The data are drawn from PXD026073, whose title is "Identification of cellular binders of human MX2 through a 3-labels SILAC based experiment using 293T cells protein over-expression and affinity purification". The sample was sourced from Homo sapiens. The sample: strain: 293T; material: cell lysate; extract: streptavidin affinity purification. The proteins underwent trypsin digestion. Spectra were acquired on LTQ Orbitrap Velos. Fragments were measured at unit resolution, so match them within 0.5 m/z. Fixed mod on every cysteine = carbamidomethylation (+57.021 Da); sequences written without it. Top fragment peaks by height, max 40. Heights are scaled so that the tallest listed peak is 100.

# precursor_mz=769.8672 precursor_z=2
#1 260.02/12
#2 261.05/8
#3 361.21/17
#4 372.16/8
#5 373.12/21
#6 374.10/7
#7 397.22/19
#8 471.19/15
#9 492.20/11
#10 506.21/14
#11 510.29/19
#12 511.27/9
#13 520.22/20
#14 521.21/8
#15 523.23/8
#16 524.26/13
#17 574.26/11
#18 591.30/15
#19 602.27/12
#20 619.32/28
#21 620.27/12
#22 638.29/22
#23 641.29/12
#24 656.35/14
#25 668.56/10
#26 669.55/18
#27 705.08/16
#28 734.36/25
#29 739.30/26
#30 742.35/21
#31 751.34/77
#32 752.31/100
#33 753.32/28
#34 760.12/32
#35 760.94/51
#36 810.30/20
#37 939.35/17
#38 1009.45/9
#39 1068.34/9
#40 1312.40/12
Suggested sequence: LLDEEEATDNDLR[+6.0201] (near certain)
PTMs: a heavy SILAC label on R13
Chemical formula: C56[13C]6H101N17O28
Mass error: -0.3 ppm
Intensity explained: 26%
Bond coverage: 7 of 12
Source protein: Programmed cell death 6-interacting protein (PDCD6IP, Q8WUM4)
Residues: 457-469
Order not shown by the fragments: D3-E4, N10-R13
Ion assignments: 760.94 parent-18^2, 739.30 y6, 638.29 y5, 810.30 y7, 361.21 y6-18^2, 939.35 y8, 471.19 b4, 506.21 y4-17, 1312.40 y11, 1068.34 y9, 523.23 y4